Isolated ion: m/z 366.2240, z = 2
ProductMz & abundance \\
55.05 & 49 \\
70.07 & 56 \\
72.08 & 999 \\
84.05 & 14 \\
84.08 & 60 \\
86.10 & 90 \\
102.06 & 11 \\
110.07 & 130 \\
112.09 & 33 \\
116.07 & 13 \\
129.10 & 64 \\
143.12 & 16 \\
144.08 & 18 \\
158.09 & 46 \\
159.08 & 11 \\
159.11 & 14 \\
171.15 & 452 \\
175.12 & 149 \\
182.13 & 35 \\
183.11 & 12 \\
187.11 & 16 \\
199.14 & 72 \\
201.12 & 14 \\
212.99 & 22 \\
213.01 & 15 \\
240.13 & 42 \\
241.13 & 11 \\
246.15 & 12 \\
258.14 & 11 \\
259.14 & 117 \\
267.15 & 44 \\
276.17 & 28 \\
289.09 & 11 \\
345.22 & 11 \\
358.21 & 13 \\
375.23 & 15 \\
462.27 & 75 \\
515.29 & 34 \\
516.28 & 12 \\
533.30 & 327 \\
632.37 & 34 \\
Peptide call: VVASVTR
P(correct): 99%
Other possibilities: none
PTMs: none
Molecular formula: C31H58N10O10
Calculated mass: 730.4337 Da
Mass error: -0.4 ppm
Measured neutral mass: 730.433 Da
Residues whose order the peaks leave open: none
Interpreted peaks: V immonium at 72.08 | R-NH3 immonium at 112.09 | y1-NH3 at 158.09 | int AS at 159.08 | int SV-CO at 159.11 | a2 at 171.15 | y1 at 175.12 | int VT-H2O at 183.11 | int SV at 187.11 | b2 at 199.14 | int VT at 201.12 | int VAS-H2O at 240.13 | int VAS at 258.14 | y2-NH3 at 259.14 | y2 at 276.17 | y3-NH3 at 358.21 | y3 at 375.23 | y4 at 462.27 | y5-H2O at 515.29 | y5-NH3 at 516.28 | y5 at 533.30 | y6 at 632.37

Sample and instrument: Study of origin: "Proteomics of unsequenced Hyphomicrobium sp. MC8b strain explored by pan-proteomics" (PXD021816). organism=Hyphomicrobium sp. MC8b. Conditions of this sample: strain: MC8b; material: cells; medium: mineral minimal medium; time: exponential phase; genome: PRJEB40967. The protease here was trypsin. Acquired on Q Exactive HF.